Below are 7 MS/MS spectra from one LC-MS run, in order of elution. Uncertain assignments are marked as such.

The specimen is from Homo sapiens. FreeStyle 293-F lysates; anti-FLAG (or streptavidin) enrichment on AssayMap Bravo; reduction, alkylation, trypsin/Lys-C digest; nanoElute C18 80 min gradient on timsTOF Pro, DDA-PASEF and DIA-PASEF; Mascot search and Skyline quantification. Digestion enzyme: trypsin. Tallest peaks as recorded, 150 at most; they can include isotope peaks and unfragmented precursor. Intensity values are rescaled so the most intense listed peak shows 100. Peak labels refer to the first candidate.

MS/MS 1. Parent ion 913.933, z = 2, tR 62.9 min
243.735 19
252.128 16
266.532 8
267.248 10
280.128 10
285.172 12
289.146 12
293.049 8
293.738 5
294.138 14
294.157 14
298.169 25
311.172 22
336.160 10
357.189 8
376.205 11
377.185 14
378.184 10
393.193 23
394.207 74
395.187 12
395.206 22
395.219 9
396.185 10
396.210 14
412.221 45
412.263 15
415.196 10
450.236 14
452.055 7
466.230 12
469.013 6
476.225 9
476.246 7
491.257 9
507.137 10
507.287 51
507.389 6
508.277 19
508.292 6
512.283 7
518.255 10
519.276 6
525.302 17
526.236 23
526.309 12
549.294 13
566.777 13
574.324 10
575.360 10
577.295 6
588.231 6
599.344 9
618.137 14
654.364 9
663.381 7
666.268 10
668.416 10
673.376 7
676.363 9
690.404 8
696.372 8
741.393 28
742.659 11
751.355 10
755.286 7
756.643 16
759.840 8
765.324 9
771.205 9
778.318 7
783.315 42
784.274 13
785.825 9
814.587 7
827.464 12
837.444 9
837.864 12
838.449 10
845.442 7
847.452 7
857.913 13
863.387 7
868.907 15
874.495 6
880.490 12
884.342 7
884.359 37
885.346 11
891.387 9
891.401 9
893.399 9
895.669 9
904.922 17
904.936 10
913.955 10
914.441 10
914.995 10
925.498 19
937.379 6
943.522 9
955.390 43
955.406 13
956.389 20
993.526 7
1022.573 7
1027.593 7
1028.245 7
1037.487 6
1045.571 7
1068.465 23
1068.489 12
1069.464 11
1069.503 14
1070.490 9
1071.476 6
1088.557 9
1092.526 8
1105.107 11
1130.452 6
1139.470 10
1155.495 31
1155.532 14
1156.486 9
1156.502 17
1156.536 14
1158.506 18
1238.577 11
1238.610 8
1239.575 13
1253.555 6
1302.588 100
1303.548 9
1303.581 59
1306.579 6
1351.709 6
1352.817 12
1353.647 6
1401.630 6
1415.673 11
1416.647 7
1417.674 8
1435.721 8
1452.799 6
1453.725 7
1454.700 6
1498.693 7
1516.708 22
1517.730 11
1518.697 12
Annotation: 311.172 = b3, 393.193 = y2, 394.207 = b4-H2O, 395.187 = b4-NH3, 395.206 = b4-H2O isotope, 412.221 = b4, 476.225 = y3-CH4SO, 507.287 = b5-H2O, 508.277 = b5-NH3, 508.292 = b5-H2O isotope, 525.302 = b5, 526.236 = y8-NH3++, 526.309 = b5 isotope, 654.364 = b6-H2O, 741.393 = b7-H2O, 783.315 = y5, 884.359 = y6, 891.401 = y7-CH4SO, 904.936 = parent-H2O++, 925.498 = b9-H2O, 937.379 = y7-H2O, 943.522 = b9, 955.390 = y7, 956.389 = y7 isotope, 1068.489 = y8, 1155.495 = y9, 1156.502 = y9 isotope, 1238.577 = y10-CH4SO, 1239.575 = y10-CH4SO isotope, 1302.588 = y10, 1303.581 = y10 isotope, 1415.673 = y11, 1417.674 = b13-NH3, 1498.693 = y12-H2O, 1516.708 = y12
Assignment: NPVTIFSLATNEM(ox)W(diox)R [0.85]
Formula: C80H123N21O26S; Cleavages seen: 9 of 14; Species: Homo sapiens

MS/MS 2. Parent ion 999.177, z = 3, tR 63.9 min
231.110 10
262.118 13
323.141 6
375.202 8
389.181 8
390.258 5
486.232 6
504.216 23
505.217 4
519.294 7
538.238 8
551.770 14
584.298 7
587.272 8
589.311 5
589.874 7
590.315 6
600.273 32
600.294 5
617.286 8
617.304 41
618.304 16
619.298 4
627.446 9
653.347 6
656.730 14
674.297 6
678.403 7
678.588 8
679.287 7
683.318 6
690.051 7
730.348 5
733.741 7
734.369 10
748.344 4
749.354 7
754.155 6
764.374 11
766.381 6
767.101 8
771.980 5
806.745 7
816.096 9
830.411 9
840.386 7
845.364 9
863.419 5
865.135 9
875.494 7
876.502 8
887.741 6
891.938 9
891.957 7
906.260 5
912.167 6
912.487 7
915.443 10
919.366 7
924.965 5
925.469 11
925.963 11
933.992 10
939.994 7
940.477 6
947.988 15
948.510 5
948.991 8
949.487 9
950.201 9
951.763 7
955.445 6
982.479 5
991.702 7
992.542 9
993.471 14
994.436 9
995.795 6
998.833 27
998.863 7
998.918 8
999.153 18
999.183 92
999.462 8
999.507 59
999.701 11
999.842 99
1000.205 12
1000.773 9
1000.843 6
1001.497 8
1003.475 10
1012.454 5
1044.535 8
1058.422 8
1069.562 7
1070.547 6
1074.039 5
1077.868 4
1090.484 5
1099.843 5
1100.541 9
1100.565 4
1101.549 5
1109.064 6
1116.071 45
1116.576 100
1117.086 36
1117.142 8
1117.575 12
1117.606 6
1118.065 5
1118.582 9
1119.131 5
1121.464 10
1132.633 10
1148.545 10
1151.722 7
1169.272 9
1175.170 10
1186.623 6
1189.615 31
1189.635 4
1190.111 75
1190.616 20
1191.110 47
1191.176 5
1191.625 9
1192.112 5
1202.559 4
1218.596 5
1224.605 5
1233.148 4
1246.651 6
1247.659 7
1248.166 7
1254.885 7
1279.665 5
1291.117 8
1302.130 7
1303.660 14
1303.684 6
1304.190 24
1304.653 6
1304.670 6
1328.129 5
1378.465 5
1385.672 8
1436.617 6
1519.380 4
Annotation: 262.118 = b2, 375.202 = int NIF, 504.216 = b4, 505.217 = b4 isotope, 589.311 = a5, 590.315 = a5 isotope, 600.273 = b5-NH3, 617.304 = b5, 618.304 = b5 isotope, 734.369 = b13++, 764.374 = b6, 939.994 = y17++, 940.477 = b8-H2O, 947.988 = b17++, 1003.475 = y9, 1100.541 = y10, 1101.549 = y10 isotope, 1116.071 = y21++, 1116.576 = y21++ isotope, 1117.086 = y21++ 2nd isotope, 1189.615 = y22++, 1190.111 = y22++ isotope, 1190.616 = y22++ 2nd isotope, 1191.110 = y22++ 3rd isotope, 1302.130 = b24-NH3++
Assignment: NFQNIFPPSATLHLSNIPPSVSEEDLK as its M+1 isotope [0.75] or NFQNIFPPSATLHLSN(deam)IPPSVSEEDLK [0.15]
Species: Homo sapiens

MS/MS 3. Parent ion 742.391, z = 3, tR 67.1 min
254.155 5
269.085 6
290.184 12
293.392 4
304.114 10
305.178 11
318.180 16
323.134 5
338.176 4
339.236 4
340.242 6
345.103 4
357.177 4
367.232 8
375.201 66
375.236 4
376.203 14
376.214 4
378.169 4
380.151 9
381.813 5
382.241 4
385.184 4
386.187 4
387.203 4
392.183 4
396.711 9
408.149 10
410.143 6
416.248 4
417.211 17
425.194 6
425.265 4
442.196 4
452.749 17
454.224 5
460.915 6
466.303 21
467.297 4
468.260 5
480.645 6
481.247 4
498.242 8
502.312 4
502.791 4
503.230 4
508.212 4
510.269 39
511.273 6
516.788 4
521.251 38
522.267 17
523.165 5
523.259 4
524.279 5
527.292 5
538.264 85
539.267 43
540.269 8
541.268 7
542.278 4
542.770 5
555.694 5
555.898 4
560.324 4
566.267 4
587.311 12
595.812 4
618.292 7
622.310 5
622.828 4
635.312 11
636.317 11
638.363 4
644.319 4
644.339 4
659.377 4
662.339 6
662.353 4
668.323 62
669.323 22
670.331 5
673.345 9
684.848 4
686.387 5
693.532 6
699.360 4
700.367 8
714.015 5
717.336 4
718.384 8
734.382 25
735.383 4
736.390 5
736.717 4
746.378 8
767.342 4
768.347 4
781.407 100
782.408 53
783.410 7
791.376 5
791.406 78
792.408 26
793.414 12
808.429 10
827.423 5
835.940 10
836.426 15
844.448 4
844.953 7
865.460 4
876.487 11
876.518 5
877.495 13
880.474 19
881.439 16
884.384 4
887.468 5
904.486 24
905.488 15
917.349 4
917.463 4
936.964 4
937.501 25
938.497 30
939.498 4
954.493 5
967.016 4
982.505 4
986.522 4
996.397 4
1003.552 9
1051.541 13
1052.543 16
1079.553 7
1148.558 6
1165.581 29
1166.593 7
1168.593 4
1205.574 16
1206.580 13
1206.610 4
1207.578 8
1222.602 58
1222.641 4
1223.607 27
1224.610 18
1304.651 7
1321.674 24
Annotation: 290.184 = a2, 304.114 = int SES, 305.178 = y3, 318.180 = b2, 367.232 = int PVGI, 375.201 = b3, 376.203 = b3 isotope, 385.184 = int VGNN, 417.211 = int GYPV, 466.303 = int PVGIV, 510.269 = a4, 511.273 = a4 isotope, 521.251 = y5, 538.264 = b4, 539.267 = b4 isotope, 540.269 = b4 2nd isotope, 635.312 = b5, 668.323 = y6, 669.323 = y6 isotope, 670.331 = y6 2nd isotope, 734.382 = b6, 735.383 = b6 isotope, 736.390 = parent-H2O+++, 736.717 = parent-H2O+++ isotope, 781.407 = y7, 782.408 = y7 isotope, 783.410 = y7 2nd isotope, 791.406 = b7, 792.408 = b7 isotope, 793.414 = b7 2nd isotope, 835.940 = y17-NH3++, 844.448 = y17++, 844.953 = y17++ isotope, 880.474 = y8, 904.486 = b8, 905.488 = b8 isotope, 917.463 = y18-NH3++, 937.501 = y9, 954.493 = y19++, 1003.552 = b9, 1051.541 = y10, 1052.543 = y10 isotope, 1148.558 = y11-NH3, 1165.581 = y11, 1166.593 = y11 isotope, 1205.574 = y12-NH3, 1206.580 = y12-NH3 isotope, 1207.578 = y12-NH3 2nd isotope, 1222.602 = y12, 1223.607 = y12 isotope, 1224.610 = y12 2nd isotope, 1304.651 = y13-NH3, 1321.674 = y13
Assignment: (cam)-IFGYPVGIVGNNGVLFSESAK [0.70]

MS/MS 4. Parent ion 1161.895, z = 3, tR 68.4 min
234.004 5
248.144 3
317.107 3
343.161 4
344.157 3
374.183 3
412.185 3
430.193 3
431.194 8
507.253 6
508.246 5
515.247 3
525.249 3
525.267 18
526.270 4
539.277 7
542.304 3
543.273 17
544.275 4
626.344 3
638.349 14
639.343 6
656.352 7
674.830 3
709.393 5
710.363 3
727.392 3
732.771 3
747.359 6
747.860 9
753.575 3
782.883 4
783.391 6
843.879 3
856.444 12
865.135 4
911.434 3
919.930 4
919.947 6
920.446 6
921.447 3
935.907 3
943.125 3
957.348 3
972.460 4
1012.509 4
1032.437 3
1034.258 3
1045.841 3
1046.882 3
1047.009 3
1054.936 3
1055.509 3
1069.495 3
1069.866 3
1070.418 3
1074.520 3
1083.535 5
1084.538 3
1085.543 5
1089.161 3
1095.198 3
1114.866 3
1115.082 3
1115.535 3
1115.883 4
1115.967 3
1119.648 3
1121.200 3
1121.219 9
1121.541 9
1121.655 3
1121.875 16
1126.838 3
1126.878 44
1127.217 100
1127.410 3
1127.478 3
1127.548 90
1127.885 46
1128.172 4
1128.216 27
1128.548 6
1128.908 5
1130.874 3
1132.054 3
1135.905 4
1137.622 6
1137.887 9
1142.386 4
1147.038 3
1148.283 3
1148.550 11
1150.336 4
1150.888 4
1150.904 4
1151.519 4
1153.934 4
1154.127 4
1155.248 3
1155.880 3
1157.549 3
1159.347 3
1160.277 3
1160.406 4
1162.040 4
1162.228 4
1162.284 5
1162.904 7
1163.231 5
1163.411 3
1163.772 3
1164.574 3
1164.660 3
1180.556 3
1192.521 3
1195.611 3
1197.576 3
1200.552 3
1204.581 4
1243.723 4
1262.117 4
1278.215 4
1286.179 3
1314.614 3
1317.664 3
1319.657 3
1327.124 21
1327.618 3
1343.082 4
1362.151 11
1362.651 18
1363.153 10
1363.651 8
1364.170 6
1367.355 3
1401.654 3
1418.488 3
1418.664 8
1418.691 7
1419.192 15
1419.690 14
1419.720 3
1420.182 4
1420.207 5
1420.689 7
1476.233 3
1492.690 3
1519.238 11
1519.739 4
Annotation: 343.161 = b3, 412.185 = b4-H2O, 430.193 = b4, 525.267 = b5-H2O, 526.270 = b5-H2O isotope, 543.273 = b5, 544.275 = b5 isotope, 638.349 = b6-H2O, 639.343 = b6-NH3, 656.352 = b6, 709.393 = b7-H2O, 710.363 = b7-NH3, 727.392 = b7, 783.391 = y6, 856.444 = b8, 919.930 = y17-NH3++, 1055.509 = y20-NH3++, 1155.880 = parent-H2O+++, 1200.552 = y23++, 1314.614 = y25++, 1519.238 = y29-NH3++, 1519.739 = y29-NH3++ isotope
Assignment: ENVSILAEDLEGSLASSVAGPNSESMIFE(cam)TTTK [0.30]

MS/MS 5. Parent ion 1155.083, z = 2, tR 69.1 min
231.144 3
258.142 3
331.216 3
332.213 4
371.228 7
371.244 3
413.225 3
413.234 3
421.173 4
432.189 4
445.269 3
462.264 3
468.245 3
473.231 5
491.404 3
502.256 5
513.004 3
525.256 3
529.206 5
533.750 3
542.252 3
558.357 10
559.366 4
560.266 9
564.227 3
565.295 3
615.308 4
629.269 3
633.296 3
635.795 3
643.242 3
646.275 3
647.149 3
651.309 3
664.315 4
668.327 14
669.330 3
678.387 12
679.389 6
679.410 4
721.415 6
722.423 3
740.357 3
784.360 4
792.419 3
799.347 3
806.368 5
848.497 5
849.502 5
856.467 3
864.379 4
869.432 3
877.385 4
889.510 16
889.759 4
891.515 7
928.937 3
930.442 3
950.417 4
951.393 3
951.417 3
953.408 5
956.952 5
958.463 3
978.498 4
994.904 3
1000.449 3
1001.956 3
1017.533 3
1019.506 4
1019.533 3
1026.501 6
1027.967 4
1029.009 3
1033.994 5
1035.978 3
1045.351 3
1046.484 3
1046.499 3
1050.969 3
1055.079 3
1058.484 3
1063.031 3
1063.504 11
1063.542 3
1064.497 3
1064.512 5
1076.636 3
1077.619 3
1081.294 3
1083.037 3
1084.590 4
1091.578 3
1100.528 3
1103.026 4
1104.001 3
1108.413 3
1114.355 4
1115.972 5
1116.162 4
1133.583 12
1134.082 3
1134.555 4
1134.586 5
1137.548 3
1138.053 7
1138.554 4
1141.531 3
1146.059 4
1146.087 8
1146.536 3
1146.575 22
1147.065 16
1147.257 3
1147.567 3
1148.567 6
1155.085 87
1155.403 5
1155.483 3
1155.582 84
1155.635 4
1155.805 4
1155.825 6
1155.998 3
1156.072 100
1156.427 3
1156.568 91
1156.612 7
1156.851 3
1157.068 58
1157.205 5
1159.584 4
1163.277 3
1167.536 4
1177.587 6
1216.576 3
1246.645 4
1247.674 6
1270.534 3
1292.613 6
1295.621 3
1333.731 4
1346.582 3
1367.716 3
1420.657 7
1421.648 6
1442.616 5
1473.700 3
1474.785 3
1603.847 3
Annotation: 258.142 = b2, 371.228 = y3-NH3, 473.231 = b4, 542.252 = b5-H2O, 558.357 = y5, 559.366 = y5 isotope, 560.266 = b5, 721.415 = y6, 722.423 = y6 isotope, 889.510 = y8, 950.417 = b8, 951.417 = b8 isotope, 1026.501 = y18++, 1046.484 = b9-NH3, 1063.504 = b9, 1064.512 = b9 isotope, 1083.037 = y19++, 1133.583 = y10, 1134.586 = y10 isotope, 1146.087 = parent-H2O++, 1146.575 = parent-NH3++, 1155.085 = parent++, 1155.582 = parent++ isotope, 1159.584 = b10-NH3, 1246.645 = y11, 1420.657 = b12
Assignment: (cam)-SLSQSFENLLDEPAYGLIQK [0.35]

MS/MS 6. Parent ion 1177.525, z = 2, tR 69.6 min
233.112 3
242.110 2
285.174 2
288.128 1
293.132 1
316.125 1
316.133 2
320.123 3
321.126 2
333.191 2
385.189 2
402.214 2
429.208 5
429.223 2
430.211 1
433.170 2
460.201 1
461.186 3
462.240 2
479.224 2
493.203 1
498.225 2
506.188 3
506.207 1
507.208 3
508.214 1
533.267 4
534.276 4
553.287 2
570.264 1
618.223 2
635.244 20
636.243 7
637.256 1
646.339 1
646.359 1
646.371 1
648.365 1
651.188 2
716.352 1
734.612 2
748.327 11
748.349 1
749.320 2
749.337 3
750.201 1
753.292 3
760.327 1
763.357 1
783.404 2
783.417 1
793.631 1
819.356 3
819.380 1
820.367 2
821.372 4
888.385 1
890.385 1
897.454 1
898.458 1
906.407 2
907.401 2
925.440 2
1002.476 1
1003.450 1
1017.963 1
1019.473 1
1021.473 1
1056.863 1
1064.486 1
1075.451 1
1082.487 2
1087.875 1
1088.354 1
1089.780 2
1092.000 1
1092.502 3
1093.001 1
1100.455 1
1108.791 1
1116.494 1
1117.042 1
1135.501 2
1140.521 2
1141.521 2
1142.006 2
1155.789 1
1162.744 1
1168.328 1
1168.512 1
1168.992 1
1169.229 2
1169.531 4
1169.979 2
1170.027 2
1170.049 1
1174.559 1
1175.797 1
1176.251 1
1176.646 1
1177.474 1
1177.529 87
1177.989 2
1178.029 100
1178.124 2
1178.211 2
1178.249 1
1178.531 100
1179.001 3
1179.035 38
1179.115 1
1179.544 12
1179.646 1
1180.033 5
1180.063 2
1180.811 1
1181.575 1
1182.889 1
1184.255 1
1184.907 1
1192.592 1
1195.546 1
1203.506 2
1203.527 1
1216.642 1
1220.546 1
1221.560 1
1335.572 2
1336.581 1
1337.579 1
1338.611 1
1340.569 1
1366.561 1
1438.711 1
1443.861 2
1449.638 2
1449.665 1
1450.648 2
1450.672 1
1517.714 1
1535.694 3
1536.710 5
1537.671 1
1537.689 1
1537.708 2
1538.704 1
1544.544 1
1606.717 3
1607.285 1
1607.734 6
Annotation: 320.123 = b2, 333.191 = y2, 429.208 = int WEL, 430.211 = int WEL isotope, 462.240 = y3, 506.207 = b3, 533.267 = y4, 635.244 = b4, 636.243 = b4 isotope, 646.359 = y5, 748.327 = b5, 783.417 = y6, 819.356 = b6, 888.385 = b7-H2O, 897.454 = y7, 898.458 = y7 isotope, 906.407 = b7, 1017.963 = y16++, 1019.473 = b8, 1082.487 = y17-H2O++, 1116.494 = b9-H2O, 1168.512 = parent-H2O++, 1168.992 = parent-NH3++, 1177.529 = parent++, 1178.029 = parent++ isotope, 1203.506 = y9-NH3, 1220.546 = y9, 1335.572 = y10, 1336.581 = y10 isotope, 1337.579 = y10 2nd isotope, 1517.714 = y12-H2O, 1535.694 = y12, 1536.710 = y12 isotope, 1537.708 = y12 2nd isotope, 1538.704 = y12 3rd isotope, 1606.717 = y13
Assignment: (cam)-DFWELASLDC(cam)YNHLAEWK [0.75]

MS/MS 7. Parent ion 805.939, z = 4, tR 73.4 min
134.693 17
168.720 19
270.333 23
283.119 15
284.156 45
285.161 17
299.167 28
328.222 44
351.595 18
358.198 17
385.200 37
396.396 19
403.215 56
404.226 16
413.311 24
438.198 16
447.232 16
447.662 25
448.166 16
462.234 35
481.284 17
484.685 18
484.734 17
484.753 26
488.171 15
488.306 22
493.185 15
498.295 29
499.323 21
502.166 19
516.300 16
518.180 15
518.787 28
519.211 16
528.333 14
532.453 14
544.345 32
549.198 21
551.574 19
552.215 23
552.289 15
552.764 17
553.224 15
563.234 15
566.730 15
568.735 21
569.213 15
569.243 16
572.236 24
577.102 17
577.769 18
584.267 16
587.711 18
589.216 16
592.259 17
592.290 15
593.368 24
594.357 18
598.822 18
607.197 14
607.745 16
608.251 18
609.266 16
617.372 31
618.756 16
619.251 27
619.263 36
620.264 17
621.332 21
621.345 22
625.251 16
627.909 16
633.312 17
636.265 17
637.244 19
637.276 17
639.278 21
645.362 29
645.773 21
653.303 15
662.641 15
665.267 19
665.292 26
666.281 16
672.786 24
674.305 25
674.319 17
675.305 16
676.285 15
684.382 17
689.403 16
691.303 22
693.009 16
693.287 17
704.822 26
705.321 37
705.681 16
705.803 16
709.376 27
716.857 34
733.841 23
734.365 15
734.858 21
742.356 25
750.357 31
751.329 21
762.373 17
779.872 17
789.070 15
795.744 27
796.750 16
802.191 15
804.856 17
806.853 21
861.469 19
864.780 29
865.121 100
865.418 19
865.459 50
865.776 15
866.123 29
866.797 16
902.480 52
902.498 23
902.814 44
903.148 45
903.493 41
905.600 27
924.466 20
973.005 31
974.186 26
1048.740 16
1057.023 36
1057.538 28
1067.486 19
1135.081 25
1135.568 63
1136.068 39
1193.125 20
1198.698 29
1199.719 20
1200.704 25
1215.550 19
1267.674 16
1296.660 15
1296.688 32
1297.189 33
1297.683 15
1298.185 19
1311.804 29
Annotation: none
Assignment: no reliable match